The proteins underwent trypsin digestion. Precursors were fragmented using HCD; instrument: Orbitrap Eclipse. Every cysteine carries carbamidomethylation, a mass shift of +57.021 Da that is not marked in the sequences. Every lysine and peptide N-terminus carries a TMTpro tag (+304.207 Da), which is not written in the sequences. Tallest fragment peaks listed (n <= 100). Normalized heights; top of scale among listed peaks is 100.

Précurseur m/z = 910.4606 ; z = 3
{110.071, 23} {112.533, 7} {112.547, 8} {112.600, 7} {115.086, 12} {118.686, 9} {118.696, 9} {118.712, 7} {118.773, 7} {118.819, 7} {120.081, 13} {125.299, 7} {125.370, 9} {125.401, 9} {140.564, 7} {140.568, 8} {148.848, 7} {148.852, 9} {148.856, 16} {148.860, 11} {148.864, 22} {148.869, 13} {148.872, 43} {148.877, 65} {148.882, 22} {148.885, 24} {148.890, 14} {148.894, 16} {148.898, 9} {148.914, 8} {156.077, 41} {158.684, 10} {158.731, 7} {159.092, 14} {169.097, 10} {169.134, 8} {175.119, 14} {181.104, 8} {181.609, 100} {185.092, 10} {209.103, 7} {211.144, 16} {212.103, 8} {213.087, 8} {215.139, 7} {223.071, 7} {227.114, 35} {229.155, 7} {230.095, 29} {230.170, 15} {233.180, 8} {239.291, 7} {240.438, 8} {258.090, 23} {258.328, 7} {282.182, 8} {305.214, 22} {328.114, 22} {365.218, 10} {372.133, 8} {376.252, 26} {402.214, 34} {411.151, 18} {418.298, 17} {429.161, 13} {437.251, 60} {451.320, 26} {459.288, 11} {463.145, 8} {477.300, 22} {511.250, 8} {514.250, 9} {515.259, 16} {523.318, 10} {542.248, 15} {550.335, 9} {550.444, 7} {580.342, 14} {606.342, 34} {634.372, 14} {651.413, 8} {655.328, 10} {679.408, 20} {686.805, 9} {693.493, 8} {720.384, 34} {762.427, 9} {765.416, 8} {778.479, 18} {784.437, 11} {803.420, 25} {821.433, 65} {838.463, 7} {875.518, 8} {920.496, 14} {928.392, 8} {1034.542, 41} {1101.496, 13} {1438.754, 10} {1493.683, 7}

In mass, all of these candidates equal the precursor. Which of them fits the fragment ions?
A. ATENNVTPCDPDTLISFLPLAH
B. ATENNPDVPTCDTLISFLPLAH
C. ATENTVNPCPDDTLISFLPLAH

ATENTVNPCPDDTLISFLPLAH, option C. Count of matched b and y ions: 11 for A, 9 for B and 13 for C.

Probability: 99%
Identified fragments: 110.07: imm H, 120.08: imm F, 156.08: y1, 209.10: y2-18, 227.11: y2, 282.18: int PLA, 305.21: intact tag, 328.11: int PDD, 372.13: int NPC, 376.25: b1, 429.16: int PDDT, 437.25: y4, 459.29: b2-18, 477.30: b2, 542.25: int PDDTL, 550.34: y5, 606.34: b3, 655.33: int PDDTLI, 720.38: b4, 784.44: y7, 803.42: b5-18, 821.43: b5, 920.50: b6, 1034.54: b7, 1438.75: y13